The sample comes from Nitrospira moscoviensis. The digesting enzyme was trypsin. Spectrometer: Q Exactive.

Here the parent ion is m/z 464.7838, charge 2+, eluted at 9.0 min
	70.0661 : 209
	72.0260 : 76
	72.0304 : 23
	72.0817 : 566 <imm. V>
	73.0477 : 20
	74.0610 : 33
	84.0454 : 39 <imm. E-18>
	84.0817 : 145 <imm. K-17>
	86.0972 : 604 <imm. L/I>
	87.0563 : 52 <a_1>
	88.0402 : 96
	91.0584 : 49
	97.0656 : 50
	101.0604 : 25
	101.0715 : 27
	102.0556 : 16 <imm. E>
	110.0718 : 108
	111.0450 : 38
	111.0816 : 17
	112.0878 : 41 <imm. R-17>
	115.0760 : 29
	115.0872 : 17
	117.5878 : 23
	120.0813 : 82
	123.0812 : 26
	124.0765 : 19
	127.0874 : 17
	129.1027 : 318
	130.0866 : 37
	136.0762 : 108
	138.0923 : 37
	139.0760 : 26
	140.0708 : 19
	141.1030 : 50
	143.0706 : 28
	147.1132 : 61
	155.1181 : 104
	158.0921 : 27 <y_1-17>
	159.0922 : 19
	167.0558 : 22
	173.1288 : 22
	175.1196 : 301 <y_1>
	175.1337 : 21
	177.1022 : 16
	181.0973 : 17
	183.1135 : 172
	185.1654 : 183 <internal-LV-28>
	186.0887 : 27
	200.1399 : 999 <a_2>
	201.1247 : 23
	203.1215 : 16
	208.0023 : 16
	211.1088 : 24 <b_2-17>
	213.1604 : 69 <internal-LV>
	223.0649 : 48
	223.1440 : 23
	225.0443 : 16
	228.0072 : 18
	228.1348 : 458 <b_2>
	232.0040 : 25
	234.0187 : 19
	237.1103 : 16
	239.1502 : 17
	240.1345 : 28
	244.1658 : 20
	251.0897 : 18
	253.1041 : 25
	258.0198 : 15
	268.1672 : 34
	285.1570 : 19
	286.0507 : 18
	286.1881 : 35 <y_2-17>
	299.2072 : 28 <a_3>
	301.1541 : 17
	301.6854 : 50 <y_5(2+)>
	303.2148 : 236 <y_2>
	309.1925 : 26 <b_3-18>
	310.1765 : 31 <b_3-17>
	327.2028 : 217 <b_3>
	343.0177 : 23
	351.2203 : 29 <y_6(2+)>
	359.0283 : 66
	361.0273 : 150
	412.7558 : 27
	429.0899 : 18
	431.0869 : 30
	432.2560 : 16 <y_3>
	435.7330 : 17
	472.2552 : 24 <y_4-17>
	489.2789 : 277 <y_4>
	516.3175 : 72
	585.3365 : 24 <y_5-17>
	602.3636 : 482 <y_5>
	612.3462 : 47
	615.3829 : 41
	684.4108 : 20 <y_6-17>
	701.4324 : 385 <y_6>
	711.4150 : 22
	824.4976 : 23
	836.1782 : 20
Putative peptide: NLVLGEKR (99%)
Modified residues: none
Precursor mass error: +3.1 ppm
Intensity explained: 64%
Bonds covered: 6 of 7
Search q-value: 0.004
Protein match: Peptidoglycan-associated protein (pal, A0A0K2GHI3)
Measured neutral mass: 927.553 Da
Termini: one end was not made by the enzyme
Order taken from the database: N1-L2